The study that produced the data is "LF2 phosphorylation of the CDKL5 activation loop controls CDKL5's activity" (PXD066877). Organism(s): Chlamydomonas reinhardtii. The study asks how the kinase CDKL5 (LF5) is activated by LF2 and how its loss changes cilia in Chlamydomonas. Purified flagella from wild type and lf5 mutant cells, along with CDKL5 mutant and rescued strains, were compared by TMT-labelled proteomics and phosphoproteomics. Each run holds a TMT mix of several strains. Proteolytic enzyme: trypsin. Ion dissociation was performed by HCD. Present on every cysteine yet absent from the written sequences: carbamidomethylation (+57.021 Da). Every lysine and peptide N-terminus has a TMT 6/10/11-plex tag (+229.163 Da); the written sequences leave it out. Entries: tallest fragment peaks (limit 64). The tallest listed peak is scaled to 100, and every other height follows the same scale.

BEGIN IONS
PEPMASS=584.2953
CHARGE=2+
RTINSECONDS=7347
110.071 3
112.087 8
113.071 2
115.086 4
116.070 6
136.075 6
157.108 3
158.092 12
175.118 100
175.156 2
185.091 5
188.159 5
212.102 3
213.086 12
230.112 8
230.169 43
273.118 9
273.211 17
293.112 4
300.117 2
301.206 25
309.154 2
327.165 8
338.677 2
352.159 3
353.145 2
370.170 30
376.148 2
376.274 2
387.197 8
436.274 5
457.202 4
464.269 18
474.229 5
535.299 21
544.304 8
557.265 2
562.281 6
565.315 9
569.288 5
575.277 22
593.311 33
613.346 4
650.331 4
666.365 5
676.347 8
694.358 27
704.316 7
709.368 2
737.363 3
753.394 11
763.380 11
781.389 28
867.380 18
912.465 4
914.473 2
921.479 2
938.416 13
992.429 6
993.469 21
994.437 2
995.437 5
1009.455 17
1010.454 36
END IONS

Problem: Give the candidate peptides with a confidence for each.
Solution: AYETSPDR
Estimated confidence: confident

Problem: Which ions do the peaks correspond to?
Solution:
112.087,Imm-R-NH3
136.075,Imm-Y
157.108,y1-H2O+
158.092,y1-NH3+
175.118,y1+
185.091,internal SP
213.086,internal PD
230.169,whole tag
273.118,y2-NH3+
273.211,a1+
293.112,internal YE
300.117,internal SPD
301.206,b1+
370.170,y3-NH3+
387.197,y3+
436.274,a2+
457.202,y4-NH3+
464.269,b2+
474.229,y4+
557.265,y5-H2O+
565.315,a3+
575.277,y5+
593.311,b3+
666.365,a4+
676.347,b4-H2O+
694.358,b4+
704.316,y6+
753.394,a5+
763.380,b5-H2O+
781.389,b5+
867.380,y7+
993.469,b7+

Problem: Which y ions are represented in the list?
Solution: y1, y3, y4, y5, y6 and y7.

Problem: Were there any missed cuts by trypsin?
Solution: It has none.

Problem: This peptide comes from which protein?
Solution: Uncharacterized protein (CHLRE_12g496100v5, A8JGP1), residues 271 to 278.